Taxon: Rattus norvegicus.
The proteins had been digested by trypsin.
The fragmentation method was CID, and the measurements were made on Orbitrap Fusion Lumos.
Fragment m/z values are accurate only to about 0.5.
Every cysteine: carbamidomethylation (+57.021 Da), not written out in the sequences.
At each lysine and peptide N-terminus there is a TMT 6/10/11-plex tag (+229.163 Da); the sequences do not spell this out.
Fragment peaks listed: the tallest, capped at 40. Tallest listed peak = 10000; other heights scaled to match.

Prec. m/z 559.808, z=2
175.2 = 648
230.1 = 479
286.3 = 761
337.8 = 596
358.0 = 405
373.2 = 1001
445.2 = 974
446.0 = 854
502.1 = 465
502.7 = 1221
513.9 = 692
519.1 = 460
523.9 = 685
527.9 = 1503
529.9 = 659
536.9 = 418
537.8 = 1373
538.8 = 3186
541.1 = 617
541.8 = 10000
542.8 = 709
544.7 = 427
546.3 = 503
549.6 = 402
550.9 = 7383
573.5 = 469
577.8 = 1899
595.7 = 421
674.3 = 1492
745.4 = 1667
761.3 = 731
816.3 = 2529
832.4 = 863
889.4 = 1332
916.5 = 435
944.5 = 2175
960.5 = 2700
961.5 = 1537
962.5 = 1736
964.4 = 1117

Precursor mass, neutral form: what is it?
(m/z − 1.00728) × 2 = 1117.601 Da.

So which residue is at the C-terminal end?
Arginine, R.

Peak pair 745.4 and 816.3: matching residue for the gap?
The distance between the peaks is 70.9, which fits the residue mass of alanine (A), 71.0.

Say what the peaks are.
175.2 (y(1)+ +R); 337.8 (y(6)++); 761.3 (y(7)+ +S); 832.4 (y(8)+ +A); 358.0 (b(2)+ +GA); 546.3 (b(4)+ +ST); 745.4 (b(6)+ +QA); 816.3 (b(7)+ +A); 944.5 (b(8)+ +Q); 916.5 (a(8)+); 445.2 (b(3)+ or y(4)+); 674.3 (y(6)+ or b(5)+); 550.9 (precursor-H2O++)

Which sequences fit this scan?
  GASTQAAQR (firm, 99%)

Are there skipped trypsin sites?
None were missed.

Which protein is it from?
Carboxylesterase 1D (Ces1d, P16303), residues 528 to 536; number of other genes with the same peptide: 3.

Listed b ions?
b2, b4, b6, b7 and b8.